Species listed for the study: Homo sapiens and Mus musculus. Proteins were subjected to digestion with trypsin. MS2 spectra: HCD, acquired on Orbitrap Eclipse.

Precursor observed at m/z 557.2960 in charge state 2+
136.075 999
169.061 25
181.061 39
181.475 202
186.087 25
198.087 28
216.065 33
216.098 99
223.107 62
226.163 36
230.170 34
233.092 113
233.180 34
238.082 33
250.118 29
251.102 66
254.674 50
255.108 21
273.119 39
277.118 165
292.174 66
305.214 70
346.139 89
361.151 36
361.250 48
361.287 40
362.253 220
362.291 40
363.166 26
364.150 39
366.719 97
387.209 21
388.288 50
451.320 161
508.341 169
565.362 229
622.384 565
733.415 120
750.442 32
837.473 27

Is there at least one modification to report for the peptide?
Yes, the peptide is modified: acetylation on the N-terminus and a TMTpro tag on K8.

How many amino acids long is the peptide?
Length: 8 residues.

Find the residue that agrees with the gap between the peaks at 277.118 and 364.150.
Subtraction gives 87.032, which matches the residue mass of serine (S) (87.032).

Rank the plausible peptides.
[+42.0106]-AYSQGGGK[+304.2071] (confidence 99%)

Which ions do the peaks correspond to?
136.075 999 imm. Y
169.061 25 ?
181.061 39 ?
181.475 202 ?
186.087 25 QG internal
198.087 28 SQ-H2O internal
216.065 33 ?
216.098 99 SQ internal
223.107 62 YS-CO internal
226.163 36 ?
230.170 34 ?
233.092 113 YS-H2O internal
233.180 34 ?
238.082 33 ?
250.118 29 ?
251.102 66 YS internal
254.674 50 ?
255.108 21 SQG-H2O internal
273.119 39 SQG internal
277.118 165 b(2)
292.174 66 ?
305.214 70 whole tag
346.139 89 b(3)-H2O
361.151 36 ?
361.250 48 ?
361.287 40 ?
362.253 220 ?
362.291 40 ?
363.166 26 ?
364.150 39 b(3)
366.719 97 ?
387.209 21 ?
388.288 50 ?
451.320 161 y(1)
508.341 169 y(2)
565.362 229 y(3)
622.384 565 y(4)
733.415 120 y(5)-NH3
750.442 32 y(5)
837.473 27 y(6)

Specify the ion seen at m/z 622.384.
m/z 622.384 is assigned as y(4), that is, the last 4 residues (GGGK), charge 1+.